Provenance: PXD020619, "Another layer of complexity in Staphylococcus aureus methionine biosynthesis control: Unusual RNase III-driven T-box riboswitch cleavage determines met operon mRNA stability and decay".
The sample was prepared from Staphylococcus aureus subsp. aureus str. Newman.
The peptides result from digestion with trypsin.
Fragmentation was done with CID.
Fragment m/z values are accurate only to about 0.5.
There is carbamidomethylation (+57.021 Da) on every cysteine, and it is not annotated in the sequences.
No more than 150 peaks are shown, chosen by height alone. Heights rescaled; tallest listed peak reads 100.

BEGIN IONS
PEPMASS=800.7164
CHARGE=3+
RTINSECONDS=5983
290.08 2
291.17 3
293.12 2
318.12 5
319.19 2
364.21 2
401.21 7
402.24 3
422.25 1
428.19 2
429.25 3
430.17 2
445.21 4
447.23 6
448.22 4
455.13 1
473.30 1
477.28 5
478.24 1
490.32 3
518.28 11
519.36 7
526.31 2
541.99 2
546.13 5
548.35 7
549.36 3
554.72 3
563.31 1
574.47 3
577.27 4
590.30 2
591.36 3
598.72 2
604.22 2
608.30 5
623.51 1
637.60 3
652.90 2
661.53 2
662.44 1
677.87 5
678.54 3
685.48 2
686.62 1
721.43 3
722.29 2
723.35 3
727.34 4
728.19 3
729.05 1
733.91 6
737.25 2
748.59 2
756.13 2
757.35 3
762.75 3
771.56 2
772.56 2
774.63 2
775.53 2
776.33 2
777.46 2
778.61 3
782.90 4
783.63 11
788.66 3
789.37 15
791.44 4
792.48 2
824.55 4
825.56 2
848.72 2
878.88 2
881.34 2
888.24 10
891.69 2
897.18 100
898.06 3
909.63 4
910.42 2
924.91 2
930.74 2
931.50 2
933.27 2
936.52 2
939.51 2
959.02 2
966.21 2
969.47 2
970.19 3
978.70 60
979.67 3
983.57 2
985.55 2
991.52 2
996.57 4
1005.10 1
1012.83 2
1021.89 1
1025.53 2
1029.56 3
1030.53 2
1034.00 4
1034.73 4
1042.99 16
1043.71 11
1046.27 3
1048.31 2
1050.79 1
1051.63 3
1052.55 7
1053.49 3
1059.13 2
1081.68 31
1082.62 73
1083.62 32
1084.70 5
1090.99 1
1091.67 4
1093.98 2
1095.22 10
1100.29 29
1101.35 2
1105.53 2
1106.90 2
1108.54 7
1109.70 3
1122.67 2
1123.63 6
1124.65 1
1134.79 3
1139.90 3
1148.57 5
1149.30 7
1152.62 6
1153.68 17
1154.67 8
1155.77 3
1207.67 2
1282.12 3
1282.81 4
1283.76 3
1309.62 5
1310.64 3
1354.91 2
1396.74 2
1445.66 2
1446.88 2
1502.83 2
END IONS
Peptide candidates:
- NSNEYPEIVFVGN(deam)HLSSTYTK (90%)
Calculated monoisotopic mass: 2399.1281 Da
Matched intensity: 32%
Bonds covered: 9 of 20
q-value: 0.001
From protein: Glucose-6-phosphate isomerase (pgi, A6QFH3)
Precursor neutral mass: 2399.127 Da
Fragment assignments:
- 897.18: y16 2+
- 978.70: y17 2+
- 1100.29: y19 2+
- 1042.99: y18 2+
- 783.63: y14 2+
- 888.24: y16-H2O 2+
- 1108.54: y10
- 608.30: b5
- 677.87: y12 2+
- 445.21: b4
- 1051.63: y9
- 1109.70: y10 13C
- 554.72: y10 2+
- 1207.67: y11